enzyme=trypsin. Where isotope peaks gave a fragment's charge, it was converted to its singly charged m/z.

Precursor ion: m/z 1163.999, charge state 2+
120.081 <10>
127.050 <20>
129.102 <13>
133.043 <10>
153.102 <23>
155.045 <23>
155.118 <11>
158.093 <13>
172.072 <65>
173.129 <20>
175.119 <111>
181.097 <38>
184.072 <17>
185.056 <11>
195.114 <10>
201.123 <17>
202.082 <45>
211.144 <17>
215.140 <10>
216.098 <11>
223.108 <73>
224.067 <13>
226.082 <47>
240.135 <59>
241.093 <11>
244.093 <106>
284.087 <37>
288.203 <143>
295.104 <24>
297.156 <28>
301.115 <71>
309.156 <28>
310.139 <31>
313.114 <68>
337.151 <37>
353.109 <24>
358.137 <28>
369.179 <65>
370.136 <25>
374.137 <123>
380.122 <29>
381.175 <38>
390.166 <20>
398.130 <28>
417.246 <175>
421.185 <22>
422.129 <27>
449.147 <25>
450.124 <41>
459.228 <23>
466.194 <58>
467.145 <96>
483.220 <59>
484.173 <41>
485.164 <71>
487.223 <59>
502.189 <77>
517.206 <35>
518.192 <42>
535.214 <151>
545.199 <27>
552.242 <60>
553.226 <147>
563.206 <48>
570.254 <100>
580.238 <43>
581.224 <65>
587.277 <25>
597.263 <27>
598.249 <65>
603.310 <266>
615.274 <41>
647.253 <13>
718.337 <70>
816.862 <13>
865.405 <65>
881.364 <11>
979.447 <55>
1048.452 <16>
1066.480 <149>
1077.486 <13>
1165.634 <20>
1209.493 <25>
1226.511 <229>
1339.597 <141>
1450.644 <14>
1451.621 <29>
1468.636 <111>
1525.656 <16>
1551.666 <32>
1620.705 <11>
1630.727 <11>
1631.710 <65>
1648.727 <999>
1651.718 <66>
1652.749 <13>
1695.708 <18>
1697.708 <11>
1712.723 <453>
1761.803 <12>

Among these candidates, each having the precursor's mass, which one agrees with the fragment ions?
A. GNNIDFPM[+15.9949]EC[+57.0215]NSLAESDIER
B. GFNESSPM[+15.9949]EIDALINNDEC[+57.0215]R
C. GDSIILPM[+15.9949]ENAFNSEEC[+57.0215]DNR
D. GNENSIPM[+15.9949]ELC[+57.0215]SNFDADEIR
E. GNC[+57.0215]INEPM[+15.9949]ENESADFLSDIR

The answer is D. Matches (b and y ions) = 3 for A, 2 for B, 1 for C, 16 for D and 3 for E.

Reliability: confident, 99%
Explained peaks: 175.119 y1 | 288.203 y2 | 417.246 y3 | 603.310 y5 | 718.337 y6 | 865.405 y7 | 979.447 y8 | 1066.480 y9 | 1226.511 y10 | 1339.597 y11 | 1468.636 y12 | 1712.723 y14 | 172.072 b2 | 301.115 b3 | 502.189 b5 | 615.274 b6 | 158.093 y1-NH3 | 1209.493 y10-NH3 | 1451.621 y12-NH3 | 1551.666 y13-CH4SO | 1648.727 y14-CH4SO | 1695.708 y14-NH3 | 1761.803 y15-CH4SO | 155.045 b2-NH3 | 284.087 b3-NH3 | 398.130 b4-NH3 | 485.164 b5-NH3 | 597.263 b6-H2O | 598.249 b6-NH3 | 587.277 a6 | 173.129 int. SI-CO | 184.072 int. NS-H2O | 201.123 int. SI | 202.082 int. NS | 211.144 int. IP | 216.098 int. NE-CO | 226.082 int. NE-H2O | 244.093 int. NE | 358.137 int. NEN | 374.137 int. PM[+15.9949]E | 487.223 int. IPM[+15.9949]E | 647.253 int. PM[+15.9949]ELC[+57.0215] | 120.081 immonium F | 133.043 immonium C(cam)